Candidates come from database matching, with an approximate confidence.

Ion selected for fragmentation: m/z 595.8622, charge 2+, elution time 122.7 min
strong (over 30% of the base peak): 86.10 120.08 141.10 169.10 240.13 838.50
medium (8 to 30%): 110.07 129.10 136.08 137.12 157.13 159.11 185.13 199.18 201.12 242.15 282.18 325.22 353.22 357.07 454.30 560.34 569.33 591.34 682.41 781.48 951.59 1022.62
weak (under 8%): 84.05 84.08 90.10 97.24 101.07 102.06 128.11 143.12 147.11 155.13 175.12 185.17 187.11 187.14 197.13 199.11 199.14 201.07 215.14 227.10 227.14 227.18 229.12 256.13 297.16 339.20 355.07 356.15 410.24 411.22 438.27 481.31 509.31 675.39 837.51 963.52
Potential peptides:
* APALGVLDVIGR(+10), high
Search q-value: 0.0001; Protein's organism: Drosophila melanogaster; Neutral mass: 1189.710 Da
Fragment annotation:
86.10: L/I immonium
838.50: y8+
169.10: b2+
240.13: b3+
141.10: a2+
682.41: y6+
951.59: y9+
1022.62: y10+
560.34: y11++
325.22: a4+
282.18: int PAL
353.22: b4+
185.13: y1+
781.48: y7+
569.33: y5+
454.30: y4+
242.15: y2+
201.12: int LD-CO
509.31: b6+
481.31: a6+
410.24: b5+
438.27: int PALGV
229.12: int LD
339.20: int PALG

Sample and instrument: Sample origin: Drosophila melanogaster. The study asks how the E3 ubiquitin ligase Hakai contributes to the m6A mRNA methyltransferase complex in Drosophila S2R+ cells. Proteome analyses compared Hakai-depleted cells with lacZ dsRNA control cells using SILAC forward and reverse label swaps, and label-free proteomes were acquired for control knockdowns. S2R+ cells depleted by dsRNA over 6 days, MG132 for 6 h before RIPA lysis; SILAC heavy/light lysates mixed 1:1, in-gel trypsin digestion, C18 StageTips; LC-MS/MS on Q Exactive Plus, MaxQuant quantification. Sample details: strain: S2R+; material: cells; silac mix: Hakai knockdown (heavy) vs lacZ control knockdown (light), forward. Proteolytic enzyme: trypsin. Instrument: Q Exactive Plus; fragmentation: HCD.